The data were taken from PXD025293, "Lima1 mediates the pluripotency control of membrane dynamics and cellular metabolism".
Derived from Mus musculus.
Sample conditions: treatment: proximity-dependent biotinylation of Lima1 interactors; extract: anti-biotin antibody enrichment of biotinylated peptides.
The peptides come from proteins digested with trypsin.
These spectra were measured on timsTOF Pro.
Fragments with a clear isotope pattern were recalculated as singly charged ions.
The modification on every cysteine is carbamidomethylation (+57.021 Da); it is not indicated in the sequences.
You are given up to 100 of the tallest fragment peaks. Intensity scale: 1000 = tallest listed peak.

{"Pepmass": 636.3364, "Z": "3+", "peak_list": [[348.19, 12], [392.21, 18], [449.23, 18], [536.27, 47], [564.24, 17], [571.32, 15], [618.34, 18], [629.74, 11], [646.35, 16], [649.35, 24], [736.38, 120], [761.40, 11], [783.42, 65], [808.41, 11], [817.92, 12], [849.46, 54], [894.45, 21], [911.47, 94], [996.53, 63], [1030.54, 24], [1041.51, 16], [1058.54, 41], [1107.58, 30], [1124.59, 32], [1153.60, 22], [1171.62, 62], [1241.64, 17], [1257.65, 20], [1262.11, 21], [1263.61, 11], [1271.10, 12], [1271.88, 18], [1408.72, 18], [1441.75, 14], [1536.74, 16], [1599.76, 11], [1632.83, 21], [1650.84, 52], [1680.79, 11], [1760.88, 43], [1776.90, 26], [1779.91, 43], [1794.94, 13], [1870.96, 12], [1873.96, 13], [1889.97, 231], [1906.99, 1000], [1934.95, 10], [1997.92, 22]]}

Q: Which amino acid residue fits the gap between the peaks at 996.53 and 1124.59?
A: Between the peaks lies a gap of 128.06, matching glutamine (Q), for which the residue mass is 128.06.

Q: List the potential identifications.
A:
1) KQELFHQFISLSTSGGK [99%]

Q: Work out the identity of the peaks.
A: 348.19 -> y4 | 449.23 -> y5 | 536.27 -> y6 | 649.35 -> y7 | 736.38 -> y8 | 849.46 -> y9 | 996.53 -> y10 | 1124.59 -> y11 | 1408.72 -> y13 | 761.40 -> y14++ | 1650.84 -> y15 | 646.35 -> b5 | 783.42 -> b6 | 392.21 -> b6++ | 911.47 -> b7 | 1058.54 -> b8 | 1171.62 -> b9 | 1760.88 -> b16 | 1632.83 -> y15-H2O | 894.45 -> b7-NH3 | 1041.51 -> b8-NH3 | 1153.60 -> b9-H2O | 1241.64 -> b10-NH3 | 1441.75 -> b12-NH3 | 1030.54 -> a8 | 1906.99 -> precursor

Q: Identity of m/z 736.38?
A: Peak at m/z 736.38, assigned y8: the last 8 residues (SLSTSGGK), charge 1+.